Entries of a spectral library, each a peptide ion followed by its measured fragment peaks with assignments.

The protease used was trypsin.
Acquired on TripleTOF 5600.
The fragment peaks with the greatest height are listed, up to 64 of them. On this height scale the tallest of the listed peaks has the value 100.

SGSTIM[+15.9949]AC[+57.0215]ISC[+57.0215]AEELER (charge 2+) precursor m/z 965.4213
- 244.086 : 6
- 261.131 : 6
- 272.180 : 5
- 279.096 : 5
- 287.174 : 5
- 297.117 : 14
- 304.165 : 11 (y2)
- 315.130 : 20 (b4-H2O)
- 333.143 : 8 (b4)
- 345.135 : 6
- 379.102 : 6
- 382.219 : 7
- 410.199 : 9
- 417.243 : 7 (y3)
- 418.224 : 7
- 428.214 : 18 (b5-H2O)
- 446.228 : 12 (b5)
- 462.170 : 8
- 529.263 : 8 (y4-NH3)
- 546.294 : 9 (y4)
- 593.258 : 12 (b6)
- 598.321 : 9
- 600.292 : 12
- 628.269 : 8
- 646.291 : 6 (b7-H2O)
- 664.288 : 9 (b7)
- 675.324 : 14 (y5)
- 713.330 : 6
- 742.807 : 13 (y12^2+)
- 746.365 : 21 (y6)
- 760.326 : 6 (b8-CH4SO)
- 805.338 : 6
- 824.344 : 8 (b8)
- 864.401 : 6
- 901.384 : 8
- 906.409 : 30 (y7)
- 907.400 : 9
- 909.381 : 7
- 937.416 : 10 (b9)
- 947.422 : 12
- 962.773 : 8
- 993.427 : 100 (y8)
- 1024.426 : 6 (b10)
- 1106.512 : 62 (y9)
- 1201.546 : 5
- 1255.517 : 8 (b12)
- 1266.544 : 81 (y10)
- 1267.527 : 15
- 1330.649 : 6
- 1330.724 : 15
- 1331.676 : 15
- 1332.714 : 8
- 1337.584 : 86 (y11)
- 1338.612 : 16
- 1384.562 : 6 (b13)
- 1420.617 : 31 (y12-CH4SO)
- 1421.599 : 7
- 1484.609 : 59 (y12)
- 1484.707 : 5
- 1485.591 : 19 (a14)
- 1513.608 : 9 (b14)
- 1597.681 : 6 (y13)
- 1626.672 : 7 (b15)
- 1865.828 : 20
Posterior probability: 99%

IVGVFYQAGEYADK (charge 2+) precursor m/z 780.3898
- 120.083 : 10 (Imm-F)
- 129.104 : 7 (y1-H2O)
- 147.116 : 5
- 157.101 : 5
- 185.169 : 19
- 186.094 : 3
- 212.109 : 3
- 213.159 : 14 (b2)
- 219.151 : 3
- 244.092 : 5
- 257.127 : 5
- 270.180 : 17 (b3)
- 283.141 : 7
- 341.256 : 14 (a4)
- 346.131 : 5
- 354.179 : 4
- 369.254 : 15 (b4)
- 386.157 : 6
- 403.235 : 7 (internal VGVF)
- 420.181 : 5
- 421.200 : 7
- 458.198 : 5
- 496.241 : 24 (y4)
- 498.293 : 6
- 504.215 : 5
- 514.293 : 4
- 516.317 : 9 (b5)
- 538.294 : 5
- 540.308 : 5
- 566.280 : 5
- 660.254 : 7
- 666.337 : 9
- 679.274 : 5
- 682.293 : 29 (y6)
- 730.876 : 7
- 735.293 : 7
- 753.344 : 25 (y7)
- 807.459 : 5
- 825.454 : 5
- 826.476 : 5
- 864.381 : 12 (y8-NH3)
- 878.492 : 5 (b8)
- 881.409 : 23 (y8)
- 889.462 : 5
- 988.419 : 10
- 989.440 : 3
- 994.590 : 5
- 1009.573 : 3
- 1038.517 : 3
- 1044.467 : 57 (y9)
- 1047.416 : 3
- 1059.489 : 3
- 1063.474 : 3
- 1064.507 : 7
- 1097.640 : 3
- 1101.525 : 4
- 1161.605 : 5
- 1191.535 : 100 (y10)
- 1259.614 : 3
- 1290.581 : 7 (y11)
- 1290.631 : 3
- 1347.619 : 69 (y12)
- 1413.627 : 4
- 1413.702 : 4
Posterior probability: 99%

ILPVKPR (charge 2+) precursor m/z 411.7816
- 112.084 : 3
- 129.103 : 13
- 130.093 : 3
- 140.083 : 5
- 158.092 : 3 (y1-NH3)
- 169.133 : 13 (internal PV-CO)
- 175.118 : 10 (y1)
- 197.129 : 4 (internal PV)
- 199.179 : 15 (a2)
- 212.138 : 4
- 213.123 : 10
- 227.174 : 6 (b2)
- 228.169 : 4 (internal VK)
- 255.146 : 15 (y2-NH3)
- 272.171 : 20 (y2)
- 298.699 : 35 (y5^2+)
- 355.238 : 3 (y6^2+)
- 357.820 : 3
- 383.240 : 5 (y3-NH3)
- 400.267 : 27 (y3)
- 482.309 : 2 (y4-NH3)
- 499.336 : 33 (y4)
- 500.346 : 2
- 562.342 : 2
- 578.381 : 1
- 579.365 : 6 (y5-NH3)
- 596.389 : 100 (y5)
- 709.471 : 3 (y6)
- 723.349 : 3
Posterior probability: 99%